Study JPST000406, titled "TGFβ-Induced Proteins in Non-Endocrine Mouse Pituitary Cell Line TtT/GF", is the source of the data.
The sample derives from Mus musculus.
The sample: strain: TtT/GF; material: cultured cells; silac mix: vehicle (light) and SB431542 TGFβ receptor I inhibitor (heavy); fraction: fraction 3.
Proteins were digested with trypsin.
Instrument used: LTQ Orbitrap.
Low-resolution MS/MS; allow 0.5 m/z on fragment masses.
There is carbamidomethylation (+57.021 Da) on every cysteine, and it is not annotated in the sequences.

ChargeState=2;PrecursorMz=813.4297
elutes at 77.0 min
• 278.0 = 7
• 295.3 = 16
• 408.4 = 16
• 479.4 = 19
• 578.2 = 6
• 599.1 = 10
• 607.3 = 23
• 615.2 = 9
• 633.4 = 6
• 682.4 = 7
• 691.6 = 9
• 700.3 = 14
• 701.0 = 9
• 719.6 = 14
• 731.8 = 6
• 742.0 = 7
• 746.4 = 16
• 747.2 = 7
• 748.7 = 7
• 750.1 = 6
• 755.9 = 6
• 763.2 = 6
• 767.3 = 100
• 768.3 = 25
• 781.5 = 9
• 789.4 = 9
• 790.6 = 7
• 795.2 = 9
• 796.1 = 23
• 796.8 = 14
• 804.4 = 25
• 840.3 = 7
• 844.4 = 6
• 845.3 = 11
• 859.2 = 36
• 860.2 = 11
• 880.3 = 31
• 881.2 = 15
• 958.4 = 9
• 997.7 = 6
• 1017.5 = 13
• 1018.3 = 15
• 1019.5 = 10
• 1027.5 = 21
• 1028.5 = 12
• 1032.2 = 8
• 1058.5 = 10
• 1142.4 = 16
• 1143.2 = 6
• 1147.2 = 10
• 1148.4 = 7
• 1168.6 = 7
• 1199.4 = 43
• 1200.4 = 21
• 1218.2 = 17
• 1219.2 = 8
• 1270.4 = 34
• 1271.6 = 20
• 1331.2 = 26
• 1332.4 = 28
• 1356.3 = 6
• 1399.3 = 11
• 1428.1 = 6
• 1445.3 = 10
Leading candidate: LLEAGDFICQALNR[Label:13C(6)] (99%)
PTMs: a heavy SILAC label on R14
Elemental formula: C64[13C]6H114N20O22S
Calculated mass: 1624.8339 Da
Mass error: +6.8 ppm
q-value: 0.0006
Protein: Hydroxymethylglutaryl-CoA lyase, mitochondrial (Hmgcl, P38060)
Taxon: Mus musculus
Measured neutral mass: 1624.845 Da
Stretches of unproven order: none
Fragment matches: y2 (295.3) | y3 (408.4) | y4 (479.4) | y5 (607.3) | y6 (767.3) | y7 (880.3) | y8 (1027.5) | y9 (1142.4) | y10 (1199.4) | y11 (1270.4) | y12++ (700.3) | b6 (599.1) | b7 (746.4) | b8 (859.2) | b10 (1147.2) | b13 (1445.3) | y2-NH3 (278.0) | y6-NH3 (750.1) | precursor-H2O++ (804.4) | b7 isotope (747.2) | y6 isotope (768.3) | b8 isotope (860.2) | y7 isotope (881.2) | y8 isotope (1028.5) | b10 isotope (1148.4) | y11 isotope (1271.6)